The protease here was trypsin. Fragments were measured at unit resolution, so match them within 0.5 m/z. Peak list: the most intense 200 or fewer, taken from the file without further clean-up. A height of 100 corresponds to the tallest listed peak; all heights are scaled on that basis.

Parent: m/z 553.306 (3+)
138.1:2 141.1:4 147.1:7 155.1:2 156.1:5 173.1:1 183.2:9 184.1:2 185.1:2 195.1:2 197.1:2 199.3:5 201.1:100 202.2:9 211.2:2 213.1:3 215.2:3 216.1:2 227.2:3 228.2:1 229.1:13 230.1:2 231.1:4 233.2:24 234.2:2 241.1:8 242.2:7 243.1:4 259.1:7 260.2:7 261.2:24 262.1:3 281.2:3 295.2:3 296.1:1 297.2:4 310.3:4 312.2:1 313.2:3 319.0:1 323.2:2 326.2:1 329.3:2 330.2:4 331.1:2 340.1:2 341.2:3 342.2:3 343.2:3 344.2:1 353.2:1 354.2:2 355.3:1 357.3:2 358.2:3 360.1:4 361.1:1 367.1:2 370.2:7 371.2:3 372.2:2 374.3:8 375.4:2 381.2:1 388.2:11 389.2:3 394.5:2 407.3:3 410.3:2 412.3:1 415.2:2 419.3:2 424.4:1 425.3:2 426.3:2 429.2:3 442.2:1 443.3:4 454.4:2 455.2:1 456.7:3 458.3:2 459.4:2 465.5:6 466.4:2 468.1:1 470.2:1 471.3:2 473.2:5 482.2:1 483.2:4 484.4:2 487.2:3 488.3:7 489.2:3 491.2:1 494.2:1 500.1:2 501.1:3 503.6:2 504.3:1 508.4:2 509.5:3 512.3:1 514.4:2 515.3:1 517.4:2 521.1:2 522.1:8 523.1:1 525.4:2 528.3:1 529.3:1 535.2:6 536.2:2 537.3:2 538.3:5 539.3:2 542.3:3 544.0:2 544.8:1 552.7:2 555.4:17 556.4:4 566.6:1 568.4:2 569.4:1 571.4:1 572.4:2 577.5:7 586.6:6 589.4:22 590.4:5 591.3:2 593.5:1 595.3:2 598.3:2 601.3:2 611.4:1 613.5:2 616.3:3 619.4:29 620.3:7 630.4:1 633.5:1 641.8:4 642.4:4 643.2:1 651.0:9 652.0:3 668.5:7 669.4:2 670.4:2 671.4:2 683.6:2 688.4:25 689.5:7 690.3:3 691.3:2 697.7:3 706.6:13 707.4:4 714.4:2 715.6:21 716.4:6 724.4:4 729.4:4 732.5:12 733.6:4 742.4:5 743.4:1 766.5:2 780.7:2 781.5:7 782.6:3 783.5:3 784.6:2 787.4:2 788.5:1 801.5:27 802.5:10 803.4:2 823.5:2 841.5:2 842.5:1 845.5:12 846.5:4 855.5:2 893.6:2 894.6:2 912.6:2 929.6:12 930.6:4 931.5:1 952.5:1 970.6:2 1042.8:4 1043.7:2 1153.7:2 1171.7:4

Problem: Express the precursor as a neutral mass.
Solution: It comes to 1656.896 Da, via (m/z − 1.00728) × 3.

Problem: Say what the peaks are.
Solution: y1 147.1, y3 374.3, y4 488.3, y5 589.4, y6 688.4, y7 801.5, y8 929.6, y9 1042.8, y10 1171.7, y11 2+ 651.0, y12 2+ 715.6, b2 229.1, b3 358.2, b4 487.2, b5 616.3, b6 729.4, b8 970.6, y6-H2O 670.4, y12-H2O 2+ 706.6, a2 201.1, a3 330.2, y3 13C 375.4, y4 13C 489.2, y5 13C 590.4, y6 13C 689.5, y7 13C 802.5, y8 13C 930.6, y9 13C 1043.7

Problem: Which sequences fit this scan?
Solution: DLEEELKIVTNNLK, 99%